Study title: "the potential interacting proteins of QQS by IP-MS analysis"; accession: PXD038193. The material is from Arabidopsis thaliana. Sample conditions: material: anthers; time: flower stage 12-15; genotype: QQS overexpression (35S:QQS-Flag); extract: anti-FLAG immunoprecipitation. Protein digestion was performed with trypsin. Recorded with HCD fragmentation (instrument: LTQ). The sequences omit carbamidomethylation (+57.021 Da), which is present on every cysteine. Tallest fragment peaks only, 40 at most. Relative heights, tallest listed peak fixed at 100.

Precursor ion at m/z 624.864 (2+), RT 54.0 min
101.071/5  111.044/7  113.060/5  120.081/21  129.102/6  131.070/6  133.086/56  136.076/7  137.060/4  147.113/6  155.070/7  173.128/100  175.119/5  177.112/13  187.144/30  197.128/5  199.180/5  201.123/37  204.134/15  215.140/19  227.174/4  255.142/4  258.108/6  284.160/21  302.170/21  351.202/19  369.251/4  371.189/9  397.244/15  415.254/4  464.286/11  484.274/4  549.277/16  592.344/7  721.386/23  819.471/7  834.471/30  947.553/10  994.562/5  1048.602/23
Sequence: SITLIEQLFGK - 99%
Modifications: none; Chemical formula: C58H97N13O17; Monoisotopic mass: 1247.7125 Da; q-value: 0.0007; Source protein: Protein DJ-1 homolog A (DJ1A, Q9FPF0)
Identified fragments: a2 173.128; b2 201.123; y7 834.471; internal IT-CO 187.144; y9 1048.602; y6 721.386; b3-H2O 284.160; b3 302.170; F immonium 120.081; internal IT 215.140; y3 351.202; y2 204.134; b4-H2O 397.244; y4 464.286; y8 947.553; internal IEQ 371.189; y5 592.344; y1-H2O 129.102; y1 147.113; internal EQ 258.108; Q immonium 101.071; internal LI-CO 199.180; internal IT-H2O 197.128; b4 415.254; internal LIEQ 484.274; internal LI 227.174